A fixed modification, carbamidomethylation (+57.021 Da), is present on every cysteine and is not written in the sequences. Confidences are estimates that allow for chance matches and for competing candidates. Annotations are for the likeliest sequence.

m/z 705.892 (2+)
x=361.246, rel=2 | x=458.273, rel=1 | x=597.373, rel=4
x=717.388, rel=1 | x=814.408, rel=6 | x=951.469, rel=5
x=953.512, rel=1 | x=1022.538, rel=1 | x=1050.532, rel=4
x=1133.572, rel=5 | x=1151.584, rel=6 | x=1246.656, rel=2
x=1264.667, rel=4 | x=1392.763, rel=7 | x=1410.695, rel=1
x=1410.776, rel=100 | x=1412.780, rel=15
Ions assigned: y3 361.25, y5 597.37, y9 953.51, b4 458.27, b8 814.41, b9 951.47, b10 1050.53, b11 1151.58, b12 1264.67, b11-H2O 1133.57, b12-H2O 1246.66, a10 1022.54, parent 1410.78
Candidates: {"SITRPGSDHVTLK": "firm"}
PTMs: none | Theoretical neutral mass: 1409.7627 Da | Explained intensity: 85% | Bonds covered: 6 of 12 | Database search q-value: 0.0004 | Measured neutral mass: 1409.769 Da

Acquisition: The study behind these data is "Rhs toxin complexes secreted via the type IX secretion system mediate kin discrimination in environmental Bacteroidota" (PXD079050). Sampled organism(s): Chryseobacterium nematophagum. Conditions of this sample: material: culture supernatant (secreted proteins); time: overnight culture; extract: TCA precipitation. Proteins were cut into peptides with trypsin. The experiment used timsTOF HT as its mass spectrometer.